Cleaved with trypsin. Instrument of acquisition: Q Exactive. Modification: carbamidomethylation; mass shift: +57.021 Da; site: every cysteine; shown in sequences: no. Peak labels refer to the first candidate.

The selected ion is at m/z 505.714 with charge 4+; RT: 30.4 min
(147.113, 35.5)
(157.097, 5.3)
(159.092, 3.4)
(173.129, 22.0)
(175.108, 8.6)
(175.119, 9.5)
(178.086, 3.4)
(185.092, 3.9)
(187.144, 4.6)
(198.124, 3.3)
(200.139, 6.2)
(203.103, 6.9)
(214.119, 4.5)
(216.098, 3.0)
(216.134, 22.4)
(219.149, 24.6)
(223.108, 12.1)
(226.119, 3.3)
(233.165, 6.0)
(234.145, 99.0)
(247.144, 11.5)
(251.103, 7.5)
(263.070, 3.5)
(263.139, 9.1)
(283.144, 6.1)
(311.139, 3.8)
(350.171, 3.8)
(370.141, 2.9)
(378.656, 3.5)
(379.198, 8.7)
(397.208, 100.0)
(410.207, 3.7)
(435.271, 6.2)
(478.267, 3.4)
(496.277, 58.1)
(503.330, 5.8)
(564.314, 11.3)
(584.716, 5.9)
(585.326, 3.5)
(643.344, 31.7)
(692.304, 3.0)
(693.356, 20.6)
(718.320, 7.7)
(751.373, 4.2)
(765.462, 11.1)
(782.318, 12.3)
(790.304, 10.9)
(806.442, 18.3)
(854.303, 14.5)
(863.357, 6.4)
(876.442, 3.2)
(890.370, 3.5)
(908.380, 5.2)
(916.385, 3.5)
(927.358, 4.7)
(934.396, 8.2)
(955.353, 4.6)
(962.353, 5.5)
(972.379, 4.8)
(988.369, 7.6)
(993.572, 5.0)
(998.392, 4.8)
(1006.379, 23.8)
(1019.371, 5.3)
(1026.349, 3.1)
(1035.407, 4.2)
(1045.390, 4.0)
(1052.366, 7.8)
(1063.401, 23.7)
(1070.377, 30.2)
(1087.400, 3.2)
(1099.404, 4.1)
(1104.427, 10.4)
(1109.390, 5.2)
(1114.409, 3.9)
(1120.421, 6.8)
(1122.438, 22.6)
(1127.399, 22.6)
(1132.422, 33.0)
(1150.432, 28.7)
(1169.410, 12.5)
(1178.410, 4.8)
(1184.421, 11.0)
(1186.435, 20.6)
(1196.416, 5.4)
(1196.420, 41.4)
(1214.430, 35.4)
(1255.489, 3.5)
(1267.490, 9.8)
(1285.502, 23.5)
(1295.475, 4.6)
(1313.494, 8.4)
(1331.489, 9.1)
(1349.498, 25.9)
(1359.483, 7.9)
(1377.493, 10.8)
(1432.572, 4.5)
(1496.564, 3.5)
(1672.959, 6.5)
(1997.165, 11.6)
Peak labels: y1+ at 147.113, y2+ at 234.145, y3+ at 397.208, y4+ at 496.277, y5+ at 643.344, b2+ at 216.098, b7+ at 854.303, b8+ at 955.353, b9+ at 1070.377, b10+ at 1127.399, b11+ at 1214.430, b12+ at 1377.493, y2-H2O+ at 216.134, y3-H2O+ at 379.198, y4-H2O+ at 478.267, b7-CH4SO+ at 790.304, b9-CH4SO+ at 1006.379, b9-H2O+ at 1052.366, b10-CH4SO+ at 1063.401, b10-H2O+ at 1109.390, b11-CH4SO+ at 1150.432, b11-H2O+ at 1196.420, b12-CH4SO+ at 1313.494, b12-H2O+ at 1359.483, a8+ at 927.358, a10+ at 1099.404, a11+ at 1186.435, a12+ at 1349.498, internal QP-CO at 198.124, internal FV-CO at 219.149, internal SY-CO at 223.108, internal QP at 226.119, internal FV at 247.144, internal SY at 251.103, internal VY at 263.139, internal YF-CO at 283.144, internal YF at 311.139, internal VYS at 350.171, internal YFV at 410.207
Match: NTQPIM[Oxidation]DTDGSYFVYSK + a calcium ion in place of two protons (+37.947 Da) (site open) [65%]; alternatively NTQP[Oxidation]IMDTDGSYFVYSK with a calcium ion in place of two protons (+37.947 Da); the site is not settled [25%]
The doubt is over which residue is modified.